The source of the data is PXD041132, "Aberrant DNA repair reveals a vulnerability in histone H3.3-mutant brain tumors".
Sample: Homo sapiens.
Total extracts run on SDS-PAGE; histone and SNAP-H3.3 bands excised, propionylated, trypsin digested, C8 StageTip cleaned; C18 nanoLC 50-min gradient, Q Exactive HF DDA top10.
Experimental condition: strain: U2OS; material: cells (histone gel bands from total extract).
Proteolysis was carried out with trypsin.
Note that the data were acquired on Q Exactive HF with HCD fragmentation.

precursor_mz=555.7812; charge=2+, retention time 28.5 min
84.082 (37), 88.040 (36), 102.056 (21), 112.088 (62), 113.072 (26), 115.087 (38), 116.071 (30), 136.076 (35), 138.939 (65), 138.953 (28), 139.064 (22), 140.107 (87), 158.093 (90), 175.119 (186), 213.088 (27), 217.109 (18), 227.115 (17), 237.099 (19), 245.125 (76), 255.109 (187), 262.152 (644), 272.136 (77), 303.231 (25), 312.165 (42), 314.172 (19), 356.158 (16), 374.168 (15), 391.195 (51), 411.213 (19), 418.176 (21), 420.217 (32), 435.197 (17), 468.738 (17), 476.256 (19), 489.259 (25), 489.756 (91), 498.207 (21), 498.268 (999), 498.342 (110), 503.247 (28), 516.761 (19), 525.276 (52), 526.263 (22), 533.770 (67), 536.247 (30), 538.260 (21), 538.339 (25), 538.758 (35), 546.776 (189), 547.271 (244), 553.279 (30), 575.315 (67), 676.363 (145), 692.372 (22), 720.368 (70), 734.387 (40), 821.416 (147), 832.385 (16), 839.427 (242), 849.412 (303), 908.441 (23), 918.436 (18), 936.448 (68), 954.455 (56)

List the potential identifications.
DRYTK(+56.03)ESR
Chance of being right: 0.90
Competing matches: -

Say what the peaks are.
mz,ion
498.268,y7++
262.152,y2
849.412,b6
547.271,precursor-NH3++
839.427,y6
546.776,precursor-H2O++
255.109,b2-NH3
175.119,y1
821.416,y6-H2O
676.363,y5
489.756,y7-NH3++
158.093,y1-NH3
272.136,b2
245.125,y2-NH3
720.368,b5
936.448,b7
575.315,y4
112.088,Imm-R-NH3
391.195,y3
88.040,a1
136.076,Imm-Y
420.217,y6++
536.247,b4
489.259,y7-H2O++
692.372,a5
418.176,b3-NH3
102.056,Imm-E
314.172,internal-K(+56.03)E
411.213,y6-H2O++
918.436,b7-H2O
435.197,b3
832.385,b6-NH3
374.168,y3-NH3